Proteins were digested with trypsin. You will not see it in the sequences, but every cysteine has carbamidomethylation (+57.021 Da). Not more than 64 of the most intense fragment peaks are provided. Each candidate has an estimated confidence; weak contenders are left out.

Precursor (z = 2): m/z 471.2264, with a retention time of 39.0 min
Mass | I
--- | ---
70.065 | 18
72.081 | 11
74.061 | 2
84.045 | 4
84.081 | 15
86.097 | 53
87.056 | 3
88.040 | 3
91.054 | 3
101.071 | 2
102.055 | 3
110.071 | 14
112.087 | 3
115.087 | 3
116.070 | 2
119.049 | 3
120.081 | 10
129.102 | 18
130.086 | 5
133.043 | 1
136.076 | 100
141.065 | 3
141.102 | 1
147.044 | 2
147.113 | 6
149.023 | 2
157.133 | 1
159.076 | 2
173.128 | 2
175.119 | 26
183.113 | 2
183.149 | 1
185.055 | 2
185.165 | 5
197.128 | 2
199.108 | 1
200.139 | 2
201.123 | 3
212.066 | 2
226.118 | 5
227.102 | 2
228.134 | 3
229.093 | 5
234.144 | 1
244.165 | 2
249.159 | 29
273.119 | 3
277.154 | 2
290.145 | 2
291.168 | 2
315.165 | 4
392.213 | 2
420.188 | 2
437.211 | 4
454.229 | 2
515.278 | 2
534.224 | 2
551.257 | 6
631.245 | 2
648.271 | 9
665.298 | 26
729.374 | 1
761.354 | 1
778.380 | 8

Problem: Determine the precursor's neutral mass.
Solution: 940.438 Da, which is the difference m/z − 1.00728 multiplied by 2.

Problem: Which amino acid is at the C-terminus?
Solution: R (arginine).

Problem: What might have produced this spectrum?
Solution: YLNNFDR (0.99)

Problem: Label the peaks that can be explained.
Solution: 175.119 is y_1, 290.145 is y_2, 437.211 is y_3, 551.257 is y_4, 665.298 is y_5, 778.380 is y_6, 277.154 is b_2, 273.119 is y_2-NH3, 420.188 is y_3-NH3, 534.224 is y_4-NH3, 648.271 is y_5-NH3, 761.354 is y_6-NH3, 249.159 is a_2, 200.139 is int(LN-CO), 228.134 is int(LN), 229.093 is int(NN), 86.097 is imm L/I, 87.056 is imm N, 88.040 is imm D, 112.087 is imm R-NH3, 120.081 is imm F, 136.076 is imm Y

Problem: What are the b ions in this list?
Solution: b2.

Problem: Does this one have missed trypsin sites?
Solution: Missed sites: 0.

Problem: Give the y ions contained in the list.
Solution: y1, y2, y3, y4, y5 and y6.

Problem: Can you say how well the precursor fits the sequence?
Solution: The computed m/z is 471.2274; the error is therefore -2.2 ppm.